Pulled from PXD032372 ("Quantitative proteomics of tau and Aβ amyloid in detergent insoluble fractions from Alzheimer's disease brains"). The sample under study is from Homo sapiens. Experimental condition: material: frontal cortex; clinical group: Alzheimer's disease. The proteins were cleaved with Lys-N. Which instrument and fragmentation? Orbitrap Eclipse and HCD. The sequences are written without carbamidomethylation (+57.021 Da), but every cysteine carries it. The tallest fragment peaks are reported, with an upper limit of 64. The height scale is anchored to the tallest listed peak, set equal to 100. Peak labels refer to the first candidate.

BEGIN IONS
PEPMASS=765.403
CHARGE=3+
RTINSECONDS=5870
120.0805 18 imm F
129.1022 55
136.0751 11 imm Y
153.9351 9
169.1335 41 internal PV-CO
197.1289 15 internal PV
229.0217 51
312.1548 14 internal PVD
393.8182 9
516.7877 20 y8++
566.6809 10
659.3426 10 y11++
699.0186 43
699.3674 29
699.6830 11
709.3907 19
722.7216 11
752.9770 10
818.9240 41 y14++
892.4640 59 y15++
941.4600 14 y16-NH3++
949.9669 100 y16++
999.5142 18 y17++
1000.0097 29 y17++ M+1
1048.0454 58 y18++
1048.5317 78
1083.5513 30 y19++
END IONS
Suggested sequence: KAPVDFGYVGIDSILEQMRR 90%
PTMs: none
Calculated monoisotopic mass: 2293.1889 Da
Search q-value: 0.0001
Taxon: Homo sapiens
Precursor neutral mass: 2293.187 Da